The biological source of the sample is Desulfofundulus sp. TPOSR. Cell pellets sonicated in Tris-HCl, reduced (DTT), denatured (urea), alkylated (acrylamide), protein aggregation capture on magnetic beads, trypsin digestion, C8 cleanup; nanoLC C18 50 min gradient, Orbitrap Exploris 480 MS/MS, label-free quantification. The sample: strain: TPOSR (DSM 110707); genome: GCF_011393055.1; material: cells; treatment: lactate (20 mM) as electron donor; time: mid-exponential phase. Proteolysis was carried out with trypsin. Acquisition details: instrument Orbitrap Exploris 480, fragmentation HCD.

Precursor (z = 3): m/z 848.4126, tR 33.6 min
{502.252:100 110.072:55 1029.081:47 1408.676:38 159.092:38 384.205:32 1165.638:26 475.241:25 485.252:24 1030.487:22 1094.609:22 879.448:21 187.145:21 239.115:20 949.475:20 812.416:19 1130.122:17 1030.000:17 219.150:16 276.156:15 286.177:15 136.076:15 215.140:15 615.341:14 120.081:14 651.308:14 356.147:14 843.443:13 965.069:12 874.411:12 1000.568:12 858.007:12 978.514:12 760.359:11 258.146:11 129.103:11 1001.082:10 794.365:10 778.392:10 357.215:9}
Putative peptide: FVHTPMVHWPDSMVTYIPEEK (confidence 0.99)
PTMs: none
Molecular formula: C118H171N27O32S2
Mass error: +5.3 ppm
Matched intensity: 66%
Bonds covered: 10 of 20
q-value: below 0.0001
Observed mass: 2542.216 Da
Residues whose order the peaks leave open: F1-H3, P5-V7, P10-M13, T15-Y16, P18-E19, E20-K21
Ions assigned:
y2	276.156
y4	502.252
y5	615.341
y7	879.448
y8	978.514
y12	1408.676
y17 2+	1030.000
b3	384.205
b4	485.252
b7	812.416
b8	949.475
b8 2+	475.241
y1-H2O	129.103
y2-H2O	258.146
b15-H2O 2+	874.411
a2	219.150
int. HT	239.115
int. PEE	356.147
int. PMVHW	651.308
H immonium	110.072
F immonium	120.081
Y immonium	136.076
W immonium	159.092